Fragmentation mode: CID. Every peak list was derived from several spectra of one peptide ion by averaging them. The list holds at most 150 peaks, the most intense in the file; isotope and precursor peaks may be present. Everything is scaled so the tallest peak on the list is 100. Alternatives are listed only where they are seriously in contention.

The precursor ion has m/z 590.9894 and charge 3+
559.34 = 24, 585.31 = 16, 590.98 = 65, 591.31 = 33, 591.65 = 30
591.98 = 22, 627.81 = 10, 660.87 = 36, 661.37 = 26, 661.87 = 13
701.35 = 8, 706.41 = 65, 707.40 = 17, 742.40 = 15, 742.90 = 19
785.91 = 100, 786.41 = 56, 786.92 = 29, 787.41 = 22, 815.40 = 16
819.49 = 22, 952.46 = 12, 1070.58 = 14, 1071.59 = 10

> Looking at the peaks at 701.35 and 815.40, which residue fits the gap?
That is a gap of 114.05, so it matches asparagine (N) (residue mass 114.04).

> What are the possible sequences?
- SLSYHINHLFLELGK (99%)

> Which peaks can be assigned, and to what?
559.34 [y5]; 585.31 [precursor-17(3+)]; 590.98 [precursor(3+)]; 591.31 [precursor(3+) 13C]; 591.65 [precursor(3+) 13C2]; 591.98 [precursor(3+) 13C3]; 660.87 [y11(2+)]; 661.37 [y11(2+) 13C]; 661.87 [y11(2+) 13C2]; 701.35 [b6]; 706.41 [y6]; 707.40 [y6 13C]; 742.40 [y12(2+)]; 742.90 [y12(2+) 13C]; 785.91 [y13(2+)]; 786.41 [y13(2+) 13C]; 786.92 [y13(2+) 13C2]; 787.41 [y13(2+) 13C3]; 815.40 [b7]; 819.49 [y7]; 952.46 [b8]; 1070.58 [y9]; 1071.59 [y9 13C]

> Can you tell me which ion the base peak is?
The ion y13(2+) gives the peak at m/z 785.91; it corresponds to the last 13 residues (SYHINHLFLELGK), charge 2+.